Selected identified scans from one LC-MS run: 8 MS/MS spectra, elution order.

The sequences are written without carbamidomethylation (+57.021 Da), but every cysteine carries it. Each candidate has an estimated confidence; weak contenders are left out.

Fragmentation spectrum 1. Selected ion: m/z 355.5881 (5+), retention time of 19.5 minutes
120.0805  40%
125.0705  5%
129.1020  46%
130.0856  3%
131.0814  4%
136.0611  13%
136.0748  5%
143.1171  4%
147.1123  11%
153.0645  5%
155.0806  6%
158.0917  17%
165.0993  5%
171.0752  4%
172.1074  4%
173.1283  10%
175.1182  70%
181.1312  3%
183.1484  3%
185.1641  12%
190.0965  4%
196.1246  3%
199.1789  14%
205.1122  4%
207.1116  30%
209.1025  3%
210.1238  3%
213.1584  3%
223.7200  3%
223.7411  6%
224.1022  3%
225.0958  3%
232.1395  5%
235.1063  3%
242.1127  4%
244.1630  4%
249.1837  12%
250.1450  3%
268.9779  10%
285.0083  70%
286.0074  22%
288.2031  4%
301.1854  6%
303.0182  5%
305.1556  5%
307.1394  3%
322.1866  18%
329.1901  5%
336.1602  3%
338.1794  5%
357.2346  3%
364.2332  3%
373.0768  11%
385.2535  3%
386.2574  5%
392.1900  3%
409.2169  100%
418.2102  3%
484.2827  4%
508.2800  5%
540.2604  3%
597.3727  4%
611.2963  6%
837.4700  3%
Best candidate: KVAHSDKPGSTSAVSFR
Match probability: 90%
PTMs: none; Elemental formula: C76H124N24O25; Calculated monoisotopic mass: 1772.9169 Da; Protein: Vesicle-associated membrane protein-associated protein A (Vapa, Q9WV55); Location: 205-221
Fragment annotation:
120.0805  40% imm. F
125.0705  5% unassigned
129.1020  46% unassigned
130.0856  3% unassigned
131.0814  4% unassigned
136.0611  13% unassigned
136.0748  5% unassigned
143.1171  4% unassigned
147.1123  11% unassigned
153.0645  5% unassigned
155.0806  6% unassigned
158.0917  17% y1-NH3
165.0993  5% unassigned
171.0752  4% unassigned
172.1074  4% unassigned
173.1283  10% unassigned
175.1182  70% y1
181.1312  3% unassigned
183.1484  3% unassigned
185.1641  12% unassigned
190.0965  4% unassigned
196.1246  3% unassigned
199.1789  14% unassigned
205.1122  4% y3^2
207.1116  30% unassigned
209.1025  3% unassigned
210.1238  3% b4-NH3^2
213.1584  3% unassigned
223.7200  3% unassigned
223.7411  6% unassigned
224.1022  3% internal PGS-H2O
225.0958  3% unassigned
232.1395  5% unassigned
235.1063  3% unassigned
242.1127  4% internal PGS
244.1630  4% unassigned
249.1837  12% unassigned
250.1450  3% unassigned
268.9779  10% unassigned
285.0083  70% unassigned
286.0074  22% unassigned
288.2031  4% unassigned
301.1854  6% unassigned
303.0182  5% unassigned
305.1556  5% y2-NH3
307.1394  3% unassigned
322.1866  18% y2
329.1901  5% unassigned
336.1602  3% unassigned
338.1794  5% unassigned
357.2346  3% unassigned
364.2332  3% unassigned
373.0768  11% unassigned
385.2535  3% unassigned
386.2574  5% unassigned
392.1900  3% y3-NH3
409.2169  100% y3
418.2102  3% unassigned
484.2827  4% unassigned
508.2800  5% y4
540.2604  3% unassigned
597.3727  4% unassigned
611.2963  6% unassigned
837.4700  3% unassigned

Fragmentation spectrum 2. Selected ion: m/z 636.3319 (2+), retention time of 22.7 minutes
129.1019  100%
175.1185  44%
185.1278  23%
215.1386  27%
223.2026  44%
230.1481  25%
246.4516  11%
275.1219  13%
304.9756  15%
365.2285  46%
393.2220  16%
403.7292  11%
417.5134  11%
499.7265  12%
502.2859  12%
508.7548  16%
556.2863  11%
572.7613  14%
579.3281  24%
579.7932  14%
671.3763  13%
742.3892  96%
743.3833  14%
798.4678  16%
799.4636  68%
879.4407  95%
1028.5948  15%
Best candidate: LAAHHYLYQR
Match probability: 99%
PTMs: none; Elemental formula: C59H86N18O14; Calculated monoisotopic mass: 1270.6571 Da; Protein: Metal transporter CNNM3 (Cnnm3, Q32NY4); Location: 548-557
Fragment annotation:
129.1019  100% unassigned
175.1185  44% y1
185.1278  23% b2
215.1386  27% unassigned
223.2026  44% unassigned
230.1481  25% unassigned
246.4516  11% unassigned
275.1219  13% internal HH
304.9756  15% unassigned
365.2285  46% a4
393.2220  16% b4
403.7292  11% unassigned
417.5134  11% unassigned
499.7265  12% unassigned
502.2859  12% unassigned
508.7548  16% y7^2
556.2863  11% unassigned
572.7613  14% unassigned
579.3281  24% y4
579.7932  14% y9^2
671.3763  13% unassigned
742.3892  96% y5
743.3833  14% unassigned
798.4678  16% unassigned
799.4636  68% unassigned
879.4407  95% y6
1028.5948  15% unassigned

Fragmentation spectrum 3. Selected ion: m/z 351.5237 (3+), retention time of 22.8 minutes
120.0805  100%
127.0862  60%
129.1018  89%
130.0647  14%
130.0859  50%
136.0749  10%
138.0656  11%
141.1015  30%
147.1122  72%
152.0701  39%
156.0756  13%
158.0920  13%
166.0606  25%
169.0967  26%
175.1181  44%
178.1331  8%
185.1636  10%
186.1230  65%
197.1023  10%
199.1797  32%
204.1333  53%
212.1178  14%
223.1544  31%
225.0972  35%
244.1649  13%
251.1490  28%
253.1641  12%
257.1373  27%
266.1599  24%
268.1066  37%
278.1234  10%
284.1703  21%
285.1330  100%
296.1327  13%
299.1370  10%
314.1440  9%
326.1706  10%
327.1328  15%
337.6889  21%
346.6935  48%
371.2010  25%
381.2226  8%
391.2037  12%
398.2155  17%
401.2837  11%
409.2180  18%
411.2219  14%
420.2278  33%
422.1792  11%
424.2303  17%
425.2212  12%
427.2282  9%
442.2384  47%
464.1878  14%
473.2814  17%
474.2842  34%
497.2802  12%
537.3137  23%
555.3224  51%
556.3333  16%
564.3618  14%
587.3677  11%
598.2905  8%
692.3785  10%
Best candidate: NVFHIASHK
Match probability: 99%
PTMs: none; Elemental formula: C48H73N15O12; Calculated monoisotopic mass: 1051.5563 Da; Protein: Ribosomal biogenesis factor (Rbis, Q0VG62); Location: 13-21
Fragment annotation:
120.0805  100% imm. F
127.0862  60% unassigned
129.1018  89% y1-H2O
130.0647  14% unassigned
130.0859  50% y1-NH3
136.0749  10% unassigned
138.0656  11% unassigned
141.1015  30% unassigned
147.1122  72% y1
152.0701  39% unassigned
156.0756  13% unassigned
158.0920  13% unassigned
166.0606  25% unassigned
169.0967  26% unassigned
175.1181  44% unassigned
178.1331  8% unassigned
185.1636  10% unassigned
186.1230  65% a2
197.1023  10% unassigned
199.1797  32% unassigned
204.1333  53% unassigned
212.1178  14% unassigned
223.1544  31% unassigned
225.0972  35% unassigned
244.1649  13% unassigned
251.1490  28% unassigned
253.1641  12% unassigned
257.1373  27% unassigned
266.1599  24% y2-H2O
268.1066  37% unassigned
278.1234  10% internal ASH-H2O
284.1703  21% y2
285.1330  100% unassigned
296.1327  13% internal ASH
299.1370  10% unassigned
314.1440  9% unassigned
326.1706  10% unassigned
327.1328  15% unassigned
337.6889  21% y6-H2O^2
346.6935  48% y6^2
371.2010  25% y3
381.2226  8% unassigned
391.2037  12% unassigned
398.2155  17% internal FHI
401.2837  11% unassigned
409.2180  18% internal HIAS
411.2219  14% y7-H2O^2
420.2278  33% y7^2
422.1792  11% unassigned
424.2303  17% y4-H2O
425.2212  12% unassigned
427.2282  9% unassigned
442.2384  47% y4
464.1878  14% unassigned
473.2814  17% unassigned
474.2842  34% unassigned
497.2802  12% unassigned
537.3137  23% y5-H2O
555.3224  51% y5
556.3333  16% unassigned
564.3618  14% unassigned
587.3677  11% unassigned
598.2905  8% unassigned
692.3785  10% y6

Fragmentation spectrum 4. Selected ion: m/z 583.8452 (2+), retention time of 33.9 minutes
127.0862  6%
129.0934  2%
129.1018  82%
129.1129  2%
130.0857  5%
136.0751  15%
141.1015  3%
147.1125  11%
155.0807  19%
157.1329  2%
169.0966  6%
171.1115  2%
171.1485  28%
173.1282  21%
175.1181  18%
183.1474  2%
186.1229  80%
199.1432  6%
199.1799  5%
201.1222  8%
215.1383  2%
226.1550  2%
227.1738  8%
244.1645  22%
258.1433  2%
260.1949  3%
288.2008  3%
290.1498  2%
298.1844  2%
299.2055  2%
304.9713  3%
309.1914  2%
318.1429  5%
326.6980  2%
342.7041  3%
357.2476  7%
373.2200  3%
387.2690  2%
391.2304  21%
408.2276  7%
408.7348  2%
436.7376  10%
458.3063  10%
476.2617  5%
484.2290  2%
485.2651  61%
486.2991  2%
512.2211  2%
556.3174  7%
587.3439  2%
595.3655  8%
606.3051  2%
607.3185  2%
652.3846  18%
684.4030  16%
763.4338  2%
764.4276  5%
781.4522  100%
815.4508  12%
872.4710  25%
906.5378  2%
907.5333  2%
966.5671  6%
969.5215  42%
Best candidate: SLGKPPTLPTR
Match probability: 99%
PTMs: none; Elemental formula: C52H91N15O15; Calculated monoisotopic mass: 1165.6819 Da; Protein: Probable RNA-binding protein 46 (Rbm46, P86049); Location: 343-353
Fragment annotation:
127.0862  6% unassigned
129.0934  2% unassigned
129.1018  82% unassigned
129.1129  2% imm. R
130.0857  5% unassigned
136.0751  15% unassigned
141.1015  3% unassigned
147.1125  11% unassigned
155.0807  19% unassigned
157.1329  2% unassigned
169.0966  6% unassigned
171.1115  2% unassigned
171.1485  28% unassigned
173.1282  21% a2
175.1181  18% y1
183.1474  2% unassigned
186.1229  80% unassigned
199.1432  6% unassigned
199.1799  5% unassigned
201.1222  8% b2
215.1383  2% unassigned
226.1550  2% unassigned
227.1738  8% unassigned
244.1645  22% unassigned
258.1433  2% b3
260.1949  3% unassigned
288.2008  3% unassigned
290.1498  2% unassigned
298.1844  2% unassigned
299.2055  2% internal LGK
304.9713  3% unassigned
309.1914  2% unassigned
318.1429  5% unassigned
326.6980  2% unassigned
342.7041  3% y6^2
357.2476  7% unassigned
373.2200  3% y3
387.2690  2% unassigned
391.2304  21% y7^2
408.2276  7% unassigned
408.7348  2% unassigned
436.7376  10% unassigned
458.3063  10% unassigned
476.2617  5% unassigned
484.2290  2% unassigned
485.2651  61% unassigned
486.2991  2% y4
512.2211  2% unassigned
556.3174  7% unassigned
587.3439  2% y5
595.3655  8% unassigned
606.3051  2% unassigned
607.3185  2% unassigned
652.3846  18% unassigned
684.4030  16% y6
763.4338  2% unassigned
764.4276  5% y7-NH3
781.4522  100% y7
815.4508  12% unassigned
872.4710  25% unassigned
906.5378  2% unassigned
907.5333  2% unassigned
966.5671  6% y9
969.5215  42% unassigned

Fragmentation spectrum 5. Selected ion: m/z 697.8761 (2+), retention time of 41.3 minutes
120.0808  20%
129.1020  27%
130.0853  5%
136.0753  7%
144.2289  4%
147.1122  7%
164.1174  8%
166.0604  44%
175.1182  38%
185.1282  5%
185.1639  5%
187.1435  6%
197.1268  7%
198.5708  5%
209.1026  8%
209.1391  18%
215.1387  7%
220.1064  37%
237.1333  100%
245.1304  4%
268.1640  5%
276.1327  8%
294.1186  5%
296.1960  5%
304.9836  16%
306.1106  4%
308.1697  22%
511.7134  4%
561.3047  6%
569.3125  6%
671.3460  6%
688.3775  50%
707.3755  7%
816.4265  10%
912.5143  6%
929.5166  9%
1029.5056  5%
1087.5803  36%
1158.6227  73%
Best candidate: VHAGTLQPPFTAR
Match probability: 99%
PTMs: none; Elemental formula: C63H99N19O17; Calculated monoisotopic mass: 1393.7466 Da; Protein: Integrator complex subunit 5 (Ints5, Q8CHT3); Location: 560-572
Fragment annotation:
120.0808  20% imm. F
129.1020  27% unassigned
130.0853  5% unassigned
136.0753  7% unassigned
144.2289  4% unassigned
147.1122  7% unassigned
164.1174  8% unassigned
166.0604  44% unassigned
175.1182  38% y1
185.1282  5% unassigned
185.1639  5% unassigned
187.1435  6% internal TL-CO
197.1268  7% internal TL-H2O
198.5708  5% unassigned
209.1026  8% internal HA
209.1391  18% a2
215.1387  7% internal TL
220.1064  37% unassigned
237.1333  100% b2
245.1304  4% unassigned
268.1640  5% unassigned
276.1327  8% unassigned
294.1186  5% unassigned
296.1960  5% unassigned
304.9836  16% unassigned
306.1106  4% unassigned
308.1697  22% b3
511.7134  4% unassigned
561.3047  6% b6-H2O
569.3125  6% unassigned
671.3460  6% y6-NH3
688.3775  50% y6
707.3755  7% b7
816.4265  10% y7
912.5143  6% unassigned
929.5166  9% y8
1029.5056  5% unassigned
1087.5803  36% y10
1158.6227  73% y11

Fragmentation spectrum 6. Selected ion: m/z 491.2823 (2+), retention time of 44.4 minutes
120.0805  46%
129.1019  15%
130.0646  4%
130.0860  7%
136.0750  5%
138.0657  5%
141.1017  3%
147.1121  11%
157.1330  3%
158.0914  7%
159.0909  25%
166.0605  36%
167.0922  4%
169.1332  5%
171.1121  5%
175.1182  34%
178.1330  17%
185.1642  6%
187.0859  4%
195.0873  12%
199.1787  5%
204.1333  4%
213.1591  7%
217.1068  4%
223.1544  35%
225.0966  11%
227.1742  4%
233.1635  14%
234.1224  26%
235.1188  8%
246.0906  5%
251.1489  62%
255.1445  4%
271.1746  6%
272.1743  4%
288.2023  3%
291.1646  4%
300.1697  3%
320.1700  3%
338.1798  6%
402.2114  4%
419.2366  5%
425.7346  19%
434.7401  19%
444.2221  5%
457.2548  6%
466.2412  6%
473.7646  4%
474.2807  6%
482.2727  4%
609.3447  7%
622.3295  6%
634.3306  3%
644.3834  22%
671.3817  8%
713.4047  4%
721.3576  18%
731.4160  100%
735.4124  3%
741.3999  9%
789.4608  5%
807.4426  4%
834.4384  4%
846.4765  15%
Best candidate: LHSGLWLR
Match probability: 99%
PTMs: none; Elemental formula: C46H72N14O10; Calculated monoisotopic mass: 980.5556 Da; Protein: Large ribosomal subunit protein bL35m (Mrpl35, Q9CQL6); Location: 117-124
Fragment annotation:
120.0805  46% unassigned
129.1019  15% unassigned
130.0646  4% unassigned
130.0860  7% unassigned
136.0750  5% unassigned
138.0657  5% unassigned
141.1017  3% unassigned
147.1121  11% unassigned
157.1330  3% unassigned
158.0914  7% y1-NH3
159.0909  25% imm. W
166.0605  36% unassigned
167.0922  4% unassigned
169.1332  5% unassigned
171.1121  5% internal GL
175.1182  34% y1
178.1330  17% unassigned
185.1642  6% unassigned
187.0859  4% unassigned
195.0873  12% unassigned
199.1787  5% unassigned
204.1333  4% unassigned
213.1591  7% unassigned
217.1068  4% unassigned
223.1544  35% a2
225.0966  11% internal HS
227.1742  4% unassigned
233.1635  14% unassigned
234.1224  26% unassigned
235.1188  8% unassigned
246.0906  5% unassigned
251.1489  62% b2
255.1445  4% unassigned
271.1746  6% y2-NH3
272.1743  4% internal LW-CO
288.2023  3% y2
291.1646  4% unassigned
300.1697  3% internal LW
320.1700  3% b3-H2O
338.1798  6% b3
402.2114  4% unassigned
419.2366  5% unassigned
425.7346  19% y7-H2O^2
434.7401  19% y7^2
444.2221  5% internal SGLW
457.2548  6% y3-NH3
466.2412  6% unassigned
473.7646  4% unassigned
474.2807  6% y3
482.2727  4% precursor-H2O^2
609.3447  7% unassigned
622.3295  6% unassigned
634.3306  3% unassigned
644.3834  22% y5
671.3817  8% unassigned
713.4047  4% y6-H2O
721.3576  18% unassigned
731.4160  100% y6
735.4124  3% unassigned
741.3999  9% unassigned
789.4608  5% unassigned
807.4426  4% b7
834.4384  4% unassigned
846.4765  15% unassigned

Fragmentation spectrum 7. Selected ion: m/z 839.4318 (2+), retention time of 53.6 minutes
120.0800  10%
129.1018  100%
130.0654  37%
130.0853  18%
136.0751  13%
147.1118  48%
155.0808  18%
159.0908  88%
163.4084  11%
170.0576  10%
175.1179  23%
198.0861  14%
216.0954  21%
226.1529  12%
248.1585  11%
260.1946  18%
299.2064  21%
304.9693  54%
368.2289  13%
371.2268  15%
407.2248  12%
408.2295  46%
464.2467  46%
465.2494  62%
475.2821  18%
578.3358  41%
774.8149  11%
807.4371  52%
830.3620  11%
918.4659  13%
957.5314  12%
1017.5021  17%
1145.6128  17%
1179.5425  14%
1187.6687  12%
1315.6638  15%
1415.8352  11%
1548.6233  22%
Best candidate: KGISLNM(+15.99)EQWSQLK
Match probability: 99%
PTMs: oxidation on M7; Elemental formula: C73H120N20O23S; Calculated monoisotopic mass: 1676.8556 Da; Protein: Activated RNA polymerase II transcriptional coactivator p15 (Sub1, P11031); Location: 101-114
Fragment annotation:
120.0800  10% unassigned
129.1018  100% y1-H2O
130.0654  37% unassigned
130.0853  18% y1-NH3
136.0751  13% unassigned
147.1118  48% y1
155.0808  18% unassigned
159.0908  88% imm. W
163.4084  11% unassigned
170.0576  10% unassigned
175.1179  23% unassigned
198.0861  14% unassigned
216.0954  21% unassigned
226.1529  12% unassigned
248.1585  11% unassigned
260.1946  18% y2
299.2064  21% b3
304.9693  54% unassigned
368.2289  13% b4-H2O
371.2268  15% y3-NH3
407.2248  12% unassigned
408.2295  46% unassigned
464.2467  46% unassigned
465.2494  62% unassigned
475.2821  18% y4
578.3358  41% unassigned
774.8149  11% unassigned
807.4371  52% precursor-CH4SO^2
830.3620  11% unassigned
918.4659  13% y7
957.5314  12% unassigned
1017.5021  17% b9
1145.6128  17% unassigned
1179.5425  14% y9
1187.6687  12% unassigned
1315.6638  15% y11-CH4SO
1415.8352  11% unassigned
1548.6233  22% unassigned

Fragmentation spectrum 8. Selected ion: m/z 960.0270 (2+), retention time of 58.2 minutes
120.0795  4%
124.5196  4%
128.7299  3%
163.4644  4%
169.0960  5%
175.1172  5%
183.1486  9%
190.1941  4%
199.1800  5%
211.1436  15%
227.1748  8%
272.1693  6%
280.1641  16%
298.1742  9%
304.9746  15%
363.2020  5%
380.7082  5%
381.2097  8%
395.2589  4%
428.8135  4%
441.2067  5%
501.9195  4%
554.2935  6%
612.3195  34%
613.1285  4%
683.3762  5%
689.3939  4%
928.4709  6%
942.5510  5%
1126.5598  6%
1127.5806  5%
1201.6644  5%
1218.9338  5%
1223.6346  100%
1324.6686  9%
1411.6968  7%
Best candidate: LLAPLSTPPTASSPSAGVPR
Match probability: 90%
PTMs: none; Elemental formula: C85H143N23O27; Calculated monoisotopic mass: 1918.0524 Da
Fragment annotation:
120.0795  4% unassigned
124.5196  4% unassigned
128.7299  3% unassigned
163.4644  4% unassigned
169.0960  5% internal AP
175.1172  5% y1
183.1486  9% internal PL-CO
190.1941  4% unassigned
199.1800  5% a2
211.1436  15% internal PL
227.1748  8% b2
272.1693  6% y2
280.1641  16% internal PLS-H2O
298.1742  9% internal PLS
304.9746  15% unassigned
363.2020  5% unassigned
380.7082  5% unassigned
381.2097  8% unassigned
395.2589  4% b4
428.8135  4% unassigned
441.2067  5% unassigned
501.9195  4% unassigned
554.2935  6% unassigned
612.3195  34% y13^2
613.1285  4% unassigned
683.3762  5% y7
689.3939  4% unassigned
928.4709  6% y10
942.5510  5% unassigned
1126.5598  6% y12
1127.5806  5% unassigned
1201.6644  5% unassigned
1218.9338  5% unassigned
1223.6346  100% y13
1324.6686  9% y14
1411.6968  7% y15

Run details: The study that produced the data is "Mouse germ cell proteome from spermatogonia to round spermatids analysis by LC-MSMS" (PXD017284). Species of origin: Mus musculus. Experimental condition: material: male germ cells; fraction: fraction 5. Enzyme: trypsin. The mass spectrometer used was Q Exactive HF, with HCD as the fragmentation method.